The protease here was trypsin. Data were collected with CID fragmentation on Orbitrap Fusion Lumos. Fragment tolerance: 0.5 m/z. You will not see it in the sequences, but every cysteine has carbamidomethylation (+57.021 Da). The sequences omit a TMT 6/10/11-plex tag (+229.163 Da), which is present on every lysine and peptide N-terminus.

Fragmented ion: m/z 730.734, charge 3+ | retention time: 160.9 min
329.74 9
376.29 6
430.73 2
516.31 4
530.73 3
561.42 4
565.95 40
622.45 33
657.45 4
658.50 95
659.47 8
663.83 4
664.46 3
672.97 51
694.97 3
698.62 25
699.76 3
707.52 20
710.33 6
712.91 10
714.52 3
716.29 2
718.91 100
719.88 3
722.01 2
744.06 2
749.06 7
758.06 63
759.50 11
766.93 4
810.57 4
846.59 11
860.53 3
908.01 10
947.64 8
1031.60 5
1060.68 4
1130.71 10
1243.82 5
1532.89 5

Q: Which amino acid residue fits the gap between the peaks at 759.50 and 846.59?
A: It works out to 87.09, which fits serine (S) (residue mass 87.03).

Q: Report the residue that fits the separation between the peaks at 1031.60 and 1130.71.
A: Between the peaks lies a gap of 99.11, matching valine (V), for which the residue mass is 99.07.

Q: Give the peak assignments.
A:
y4: 658.50
b12-H2O²⁺: 758.06
b10²⁺: 672.97
b8²⁺: 565.95
b9²⁺: 622.45
b11-H2O²⁺: 707.52
y5: 759.50
y6: 846.59
b8: 1130.71
b15²⁺: 908.01
y4²⁺: 329.74
y4 isotope: 659.47
y7: 947.64
y1: 376.29
b7: 1031.60
b9: 1243.82
b12: 1532.89
y8: 1060.68
b12²⁺: 766.93
y3: 561.42
b7²⁺: 516.31
b5: 860.53

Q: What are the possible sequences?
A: CLEDLGNVLTSTPNAK (near certain, 99%)